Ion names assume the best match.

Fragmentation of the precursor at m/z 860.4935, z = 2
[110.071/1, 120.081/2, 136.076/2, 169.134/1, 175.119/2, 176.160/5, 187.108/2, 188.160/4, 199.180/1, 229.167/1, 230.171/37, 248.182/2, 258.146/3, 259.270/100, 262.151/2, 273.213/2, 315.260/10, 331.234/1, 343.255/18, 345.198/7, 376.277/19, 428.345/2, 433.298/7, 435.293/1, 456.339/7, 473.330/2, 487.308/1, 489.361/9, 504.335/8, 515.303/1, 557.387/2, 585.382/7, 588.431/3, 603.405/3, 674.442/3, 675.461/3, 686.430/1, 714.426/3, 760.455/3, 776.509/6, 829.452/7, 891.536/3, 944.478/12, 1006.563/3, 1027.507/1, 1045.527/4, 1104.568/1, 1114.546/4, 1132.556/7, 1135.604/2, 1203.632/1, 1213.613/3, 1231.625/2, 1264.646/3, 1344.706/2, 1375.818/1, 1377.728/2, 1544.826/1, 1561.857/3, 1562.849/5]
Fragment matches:
376.277  y1 +K(tmt)
489.361  y2 +L
588.431  y3 +V
675.461  y4 +S
776.509  y5 +T
891.536  y6 +D
1006.563  y7 +D
1135.604  y8 +E
1264.646  y9 +E
1377.728  y10 +I
343.255  b1 +(tmt)-L
456.339  b2 +I
585.382  b3 +E
714.426  b4 +E
829.452  b5 +D
944.478  b6 +D
1045.527  b7 +T
1132.556  b8 +S
1231.625  b9 +V
1344.706  b10 +L
1027.507  b7-H2O
1114.546  b8-H2O
1213.613  b9-H2O
315.260  a1
428.345  a2
557.387  a3
686.430  a4
1104.568  a8
1203.632  a9
230.171  tag ion
Interpretation: (tmt)-LIEEDDTSVLK(tmt)
Conf.: 0.99
Lower-ranked matches: -
PTMs: a TMT 6/10/11-plex tag on the N-terminus and a TMT 6/10/11-plex tag on K11; Precursor error: +1.0 ppm; Organism: Bacillus subtilis; Order not shown by the fragments: none

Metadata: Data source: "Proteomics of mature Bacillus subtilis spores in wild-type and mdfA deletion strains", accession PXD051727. The material is from Bacillus subtilis PY79. Conditions of this sample: strain: PY79; material: mature spores; extract: high pH reversed-phase peptide fraction; fraction: 2. Enzyme: trypsin. Analysis was carried out on Orbitrap Fusion.